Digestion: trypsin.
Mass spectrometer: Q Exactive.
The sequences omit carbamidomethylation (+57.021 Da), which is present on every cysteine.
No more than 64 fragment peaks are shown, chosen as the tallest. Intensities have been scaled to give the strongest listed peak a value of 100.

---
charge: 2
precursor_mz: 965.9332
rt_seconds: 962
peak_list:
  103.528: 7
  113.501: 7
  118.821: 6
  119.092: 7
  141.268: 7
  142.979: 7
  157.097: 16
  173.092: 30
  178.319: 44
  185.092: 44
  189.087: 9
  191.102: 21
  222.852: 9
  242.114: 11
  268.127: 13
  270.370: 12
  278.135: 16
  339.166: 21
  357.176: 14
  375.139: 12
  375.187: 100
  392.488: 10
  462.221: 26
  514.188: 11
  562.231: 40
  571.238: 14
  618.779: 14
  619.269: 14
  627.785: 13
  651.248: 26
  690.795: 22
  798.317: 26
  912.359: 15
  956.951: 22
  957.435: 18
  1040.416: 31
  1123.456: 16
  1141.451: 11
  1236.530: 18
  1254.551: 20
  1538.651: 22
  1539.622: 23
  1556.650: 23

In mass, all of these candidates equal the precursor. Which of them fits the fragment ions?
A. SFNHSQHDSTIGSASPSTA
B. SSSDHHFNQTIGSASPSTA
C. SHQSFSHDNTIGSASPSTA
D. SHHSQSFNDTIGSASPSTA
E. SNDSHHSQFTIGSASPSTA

B, that is, SSSDHHFNQTIGSASPSTA.

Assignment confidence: confident
Annotation:
m/z 157.097: internal-SP-CO
m/z 173.092: y2-H2O
m/z 185.092: internal-SP
m/z 189.087: internal-ST
m/z 191.102: y2
m/z 278.135: y3
m/z 357.176: y4-H2O
m/z 375.187: y4
m/z 462.221: y5
m/z 514.188: b5
m/z 562.231: b10-H2O 2+
m/z 571.238: b10 2+
m/z 618.779: b11-H2O 2+
m/z 619.269: b11-NH3 2+
m/z 627.785: b11 2+
m/z 651.248: b6
m/z 690.795: b13-H2O 2+
m/z 798.317: b7
m/z 912.359: b8
m/z 1040.416: b9
m/z 1123.456: b10-H2O
m/z 1141.451: b10
m/z 1236.530: b11-H2O
m/z 1254.551: b11
m/z 1538.651: b15-H2O